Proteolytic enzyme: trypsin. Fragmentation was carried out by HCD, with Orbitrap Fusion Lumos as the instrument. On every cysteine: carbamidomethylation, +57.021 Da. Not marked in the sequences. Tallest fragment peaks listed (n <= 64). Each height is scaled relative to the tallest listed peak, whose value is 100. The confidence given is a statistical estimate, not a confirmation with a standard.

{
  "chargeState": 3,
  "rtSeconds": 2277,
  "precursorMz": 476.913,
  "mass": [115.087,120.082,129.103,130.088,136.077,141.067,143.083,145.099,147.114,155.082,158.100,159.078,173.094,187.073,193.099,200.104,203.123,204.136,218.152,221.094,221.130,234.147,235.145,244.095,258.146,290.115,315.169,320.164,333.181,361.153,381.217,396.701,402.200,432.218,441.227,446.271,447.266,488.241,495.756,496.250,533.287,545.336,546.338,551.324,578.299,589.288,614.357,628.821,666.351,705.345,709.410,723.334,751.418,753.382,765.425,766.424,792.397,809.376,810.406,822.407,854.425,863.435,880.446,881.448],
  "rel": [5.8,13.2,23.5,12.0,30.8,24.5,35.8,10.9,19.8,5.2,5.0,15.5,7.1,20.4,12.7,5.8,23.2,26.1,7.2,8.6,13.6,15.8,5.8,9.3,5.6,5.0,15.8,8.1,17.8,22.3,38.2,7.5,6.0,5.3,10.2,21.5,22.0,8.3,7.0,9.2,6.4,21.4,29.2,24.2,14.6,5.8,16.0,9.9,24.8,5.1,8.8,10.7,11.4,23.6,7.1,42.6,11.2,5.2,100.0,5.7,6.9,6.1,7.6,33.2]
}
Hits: {"ATTFQEHGPELAK": 0.99}
Modified residues: none; Elemental formula: C63H97N17O21; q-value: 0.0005; Order not fixed by the main ion series: A1-T2, F4-E6, G8-L11
Annotated peaks: 120.08 Imm-F, 129.10 y1-18, 130.09 y1-17, 145.10 a2, 147.11 y1, 155.08 b2-18, 173.09 b2, 218.15 y2, 432.22 y8-17^2+, 495.76 y9-18^2+, 496.25 y9-17^2+, 578.30 y10^2+, 614.36 y6, 628.82 y11^2+, 751.42 y7, 863.44 y8-17
Probably mixed in: AAGSDGIFSK [z=2] - 143.08 b2, 200.10 b3, 234.15 y2, 381.22 y3, 551.32 y5, 666.35 y6, 753.38 y7, 810.41 y8, 881.45 y9